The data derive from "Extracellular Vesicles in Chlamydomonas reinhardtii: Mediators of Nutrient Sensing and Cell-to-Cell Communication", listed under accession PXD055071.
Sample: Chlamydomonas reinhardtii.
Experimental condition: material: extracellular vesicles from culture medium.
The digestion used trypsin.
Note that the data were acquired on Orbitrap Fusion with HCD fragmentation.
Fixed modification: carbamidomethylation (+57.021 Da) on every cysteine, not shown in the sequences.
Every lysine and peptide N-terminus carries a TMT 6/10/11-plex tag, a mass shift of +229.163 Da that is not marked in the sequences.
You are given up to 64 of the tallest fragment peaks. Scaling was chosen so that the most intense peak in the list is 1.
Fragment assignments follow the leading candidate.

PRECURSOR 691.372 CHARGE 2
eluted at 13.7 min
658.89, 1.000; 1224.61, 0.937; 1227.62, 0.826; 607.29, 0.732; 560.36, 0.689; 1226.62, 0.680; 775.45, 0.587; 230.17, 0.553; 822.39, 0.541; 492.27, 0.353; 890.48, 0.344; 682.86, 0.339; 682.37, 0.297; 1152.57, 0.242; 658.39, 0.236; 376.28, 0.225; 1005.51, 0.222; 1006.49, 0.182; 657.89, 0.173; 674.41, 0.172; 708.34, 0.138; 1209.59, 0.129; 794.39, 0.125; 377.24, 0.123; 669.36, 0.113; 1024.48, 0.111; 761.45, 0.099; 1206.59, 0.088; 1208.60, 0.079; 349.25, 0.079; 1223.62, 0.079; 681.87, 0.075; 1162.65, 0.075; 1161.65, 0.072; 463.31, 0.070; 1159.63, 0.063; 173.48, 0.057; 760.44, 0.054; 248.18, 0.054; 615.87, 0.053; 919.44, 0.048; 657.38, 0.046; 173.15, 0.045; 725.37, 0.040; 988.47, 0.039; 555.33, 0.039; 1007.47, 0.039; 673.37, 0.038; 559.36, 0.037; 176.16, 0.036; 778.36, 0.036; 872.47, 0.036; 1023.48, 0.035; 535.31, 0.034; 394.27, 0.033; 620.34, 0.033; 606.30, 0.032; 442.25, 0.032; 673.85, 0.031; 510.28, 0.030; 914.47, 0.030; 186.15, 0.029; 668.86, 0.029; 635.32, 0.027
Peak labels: 230.17 is cleaved tag; 349.25 is a1; 376.28 is y1; 377.24 is b1; 463.31 is y2; 492.27 is b2; 560.36 is y3; 607.29 is b3; 657.38 is y4-NH3; 674.41 is y4; 682.37 is parent-H2O^2; 682.86 is parent-NH3^2; 708.34 is b4; 775.45 is y5; 794.39 is a5; 822.39 is b5; 872.47 is y6-H2O; 890.48 is y6; 919.44 is b6; 1005.51 is y7
Candidate sequences:
1. FDDTNPSK [99%]
Calculated mass: 1380.7291 Da | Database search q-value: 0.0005 | Source protein: glutamate--tRNA ligase (CHLRE_11g467547v5, A8JF35) | Protein positions: 272-279 | Neutral mass: 1380.729 Da